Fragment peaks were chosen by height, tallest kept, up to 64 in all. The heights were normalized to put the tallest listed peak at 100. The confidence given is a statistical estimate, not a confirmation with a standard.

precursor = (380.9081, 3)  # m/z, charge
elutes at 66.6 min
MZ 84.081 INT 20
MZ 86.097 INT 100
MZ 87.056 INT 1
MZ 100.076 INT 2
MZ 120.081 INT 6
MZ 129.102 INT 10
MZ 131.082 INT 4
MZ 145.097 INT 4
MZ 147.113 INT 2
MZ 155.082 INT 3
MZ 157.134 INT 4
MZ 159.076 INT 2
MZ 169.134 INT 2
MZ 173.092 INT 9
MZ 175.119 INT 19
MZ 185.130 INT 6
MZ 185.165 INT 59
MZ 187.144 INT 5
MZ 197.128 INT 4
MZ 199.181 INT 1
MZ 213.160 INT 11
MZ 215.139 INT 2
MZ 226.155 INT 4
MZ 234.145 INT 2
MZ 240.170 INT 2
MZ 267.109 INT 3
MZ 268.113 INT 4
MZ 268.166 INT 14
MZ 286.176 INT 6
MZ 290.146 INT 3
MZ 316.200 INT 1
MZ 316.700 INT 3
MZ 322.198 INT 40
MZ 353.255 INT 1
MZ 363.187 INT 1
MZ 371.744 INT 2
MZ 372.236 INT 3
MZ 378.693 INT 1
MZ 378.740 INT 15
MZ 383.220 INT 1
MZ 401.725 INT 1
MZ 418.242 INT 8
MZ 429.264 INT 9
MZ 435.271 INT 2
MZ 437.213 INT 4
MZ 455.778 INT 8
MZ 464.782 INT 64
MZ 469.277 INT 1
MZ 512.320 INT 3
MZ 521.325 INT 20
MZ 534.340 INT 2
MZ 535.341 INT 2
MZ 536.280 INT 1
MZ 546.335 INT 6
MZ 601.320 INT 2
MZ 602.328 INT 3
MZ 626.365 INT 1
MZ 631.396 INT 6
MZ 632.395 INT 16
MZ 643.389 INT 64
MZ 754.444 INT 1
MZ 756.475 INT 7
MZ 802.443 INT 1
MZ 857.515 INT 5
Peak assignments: imm. K-NH3 at 84.08, imm. L/I at 86.10, internal AT-CO at 145.10, internal AT-H2O at 155.08, internal IA-CO at 157.13, internal AT at 173.09, y1 at 175.12, internal IA at 185.13, a2 at 185.17, internal TL-CO at 187.14, internal TL-H2O at 197.13, b2 at 213.16, internal TL at 215.14, internal PK at 226.16, internal IAT-H2O at 268.17, internal IAT at 286.18, y2 at 290.15, y5++ at 322.20, y6++ at 378.74, y3 at 418.24, y7++ at 429.26, y8-H2O++ at 455.78, y8++ at 464.78, internal PKKD at 469.28, y9-H2O++ at 512.32, y9++ at 521.33, y4 at 546.34, y5-NH3 at 626.37, y5 at 643.39, y6 at 756.48, y7 at 857.52
Sequence: VIATLPKKDR - 99%
Monoisotopic mass: 1139.7026 Da | Mass error: -0.2 ppm | Share of listed intensity explained: 84% | Bond coverage: 9 of 9 | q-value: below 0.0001 | Protein: Large ribosomal subunit protein uL24 (rplX, P60734) | Order not fixed by the main ion series: none

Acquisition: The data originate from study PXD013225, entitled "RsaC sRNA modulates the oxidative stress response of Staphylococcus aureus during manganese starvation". The material is from Staphylococcus aureus. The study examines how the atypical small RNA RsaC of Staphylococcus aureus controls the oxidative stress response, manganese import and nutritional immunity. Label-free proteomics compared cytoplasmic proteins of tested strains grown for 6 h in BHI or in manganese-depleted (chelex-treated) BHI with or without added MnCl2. Proteins were subjected to digestion with trypsin.